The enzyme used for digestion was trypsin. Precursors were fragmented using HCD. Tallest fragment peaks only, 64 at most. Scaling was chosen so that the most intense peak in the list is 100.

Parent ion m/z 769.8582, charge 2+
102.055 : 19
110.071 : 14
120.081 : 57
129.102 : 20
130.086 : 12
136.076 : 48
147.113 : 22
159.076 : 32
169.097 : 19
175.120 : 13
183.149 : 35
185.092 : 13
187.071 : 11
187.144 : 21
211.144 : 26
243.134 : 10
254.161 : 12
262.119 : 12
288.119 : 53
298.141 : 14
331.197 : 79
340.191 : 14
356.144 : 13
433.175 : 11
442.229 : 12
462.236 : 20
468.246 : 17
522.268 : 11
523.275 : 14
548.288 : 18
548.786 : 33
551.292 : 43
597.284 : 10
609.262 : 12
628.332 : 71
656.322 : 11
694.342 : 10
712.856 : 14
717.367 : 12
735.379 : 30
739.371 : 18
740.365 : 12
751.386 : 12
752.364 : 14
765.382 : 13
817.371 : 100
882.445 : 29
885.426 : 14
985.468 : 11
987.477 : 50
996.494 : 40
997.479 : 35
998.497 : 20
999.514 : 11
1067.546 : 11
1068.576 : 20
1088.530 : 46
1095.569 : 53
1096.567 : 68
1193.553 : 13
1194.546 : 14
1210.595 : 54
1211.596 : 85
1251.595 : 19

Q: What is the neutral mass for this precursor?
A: 1537.702 Da, which is the difference m/z − 1.00728 multiplied by 2.

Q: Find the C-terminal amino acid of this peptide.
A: That is lysine (K).

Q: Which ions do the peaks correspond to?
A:
147.11: y1+ +K
462.24: y3+ +WE
817.37: y6+ +PEE
987.48: y8+ +GL
1088.53: y9+ +T
1251.60: y10+ +Y
159.08: b2+ +TG
288.12: b3+ +E
129.10: y1-H2O+
130.09: y1-NH3+
433.18: b4-H2O+
356.14: int. PEE
102.06: imm. E
136.08: imm. Y

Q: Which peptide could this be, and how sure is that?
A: TGEYTGLPEEWEK
Probability: 99%

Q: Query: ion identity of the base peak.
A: The annotation at m/z 817.371 is y6+, which stands for the last 6 residues (PEEWEK), charge 1+.

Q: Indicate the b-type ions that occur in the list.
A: b2 and b3.

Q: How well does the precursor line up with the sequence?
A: Taking 769.8541 as the calculated m/z, the error equals +5.3 ppm.